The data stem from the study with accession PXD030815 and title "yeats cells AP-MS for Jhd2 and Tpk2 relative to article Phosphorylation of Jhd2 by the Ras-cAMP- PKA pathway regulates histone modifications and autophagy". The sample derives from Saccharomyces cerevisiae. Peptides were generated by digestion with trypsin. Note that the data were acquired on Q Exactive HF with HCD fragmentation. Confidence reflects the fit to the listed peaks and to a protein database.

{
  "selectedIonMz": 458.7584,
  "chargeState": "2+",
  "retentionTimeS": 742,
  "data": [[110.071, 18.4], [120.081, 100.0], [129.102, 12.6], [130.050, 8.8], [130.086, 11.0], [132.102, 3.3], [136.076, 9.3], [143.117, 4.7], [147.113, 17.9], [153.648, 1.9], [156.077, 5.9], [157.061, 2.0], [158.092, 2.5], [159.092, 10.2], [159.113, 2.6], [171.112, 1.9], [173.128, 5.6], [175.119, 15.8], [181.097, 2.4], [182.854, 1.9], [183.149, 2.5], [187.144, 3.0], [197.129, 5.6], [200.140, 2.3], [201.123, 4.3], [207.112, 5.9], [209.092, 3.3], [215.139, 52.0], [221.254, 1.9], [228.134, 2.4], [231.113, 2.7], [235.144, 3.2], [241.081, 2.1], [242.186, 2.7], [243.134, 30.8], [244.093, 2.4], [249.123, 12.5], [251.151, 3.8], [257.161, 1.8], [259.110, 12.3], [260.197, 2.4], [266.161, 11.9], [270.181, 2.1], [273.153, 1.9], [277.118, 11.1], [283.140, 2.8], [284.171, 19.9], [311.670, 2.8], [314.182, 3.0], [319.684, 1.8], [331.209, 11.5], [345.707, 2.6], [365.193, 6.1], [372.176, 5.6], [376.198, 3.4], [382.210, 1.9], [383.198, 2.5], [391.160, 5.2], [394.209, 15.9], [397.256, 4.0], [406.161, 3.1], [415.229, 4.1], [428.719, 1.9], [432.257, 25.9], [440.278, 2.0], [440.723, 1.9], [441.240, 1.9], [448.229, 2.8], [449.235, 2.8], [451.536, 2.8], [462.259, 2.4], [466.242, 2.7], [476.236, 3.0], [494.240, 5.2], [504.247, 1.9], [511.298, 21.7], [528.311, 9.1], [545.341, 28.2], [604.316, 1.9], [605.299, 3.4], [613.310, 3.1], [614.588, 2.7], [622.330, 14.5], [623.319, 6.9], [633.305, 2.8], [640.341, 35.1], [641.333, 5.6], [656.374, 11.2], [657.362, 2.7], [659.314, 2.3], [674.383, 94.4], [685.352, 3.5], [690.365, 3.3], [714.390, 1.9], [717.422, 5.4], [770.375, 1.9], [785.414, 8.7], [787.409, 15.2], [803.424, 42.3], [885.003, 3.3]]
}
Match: LEELTGVR
Certainty: very high
Other contenders: none
Modified residues: none; Precursor mass error: -0.3 ppm; Intensity explained: 38%; Bond coverage: 6 of 7; Organism: Saccharomyces cerevisiae; Residues whose order the peaks leave open: G6-V7
Fragment annotation: 674.383 -> y6, 215.139 -> a2, 803.424 -> y7, 243.134 -> b2, 545.341 -> y5, 432.257 -> y4, 175.119 -> y1, 331.209 -> y3, 656.374 -> y6-H2O, 528.311 -> y5-NH3, 785.414 -> y7-H2O, 372.176 -> b3, 415.229 -> y4-NH3, 314.182 -> y3-NH3, 657.362 -> y6-NH3, 158.092 -> y1-NH3, 257.161 -> y2-NH3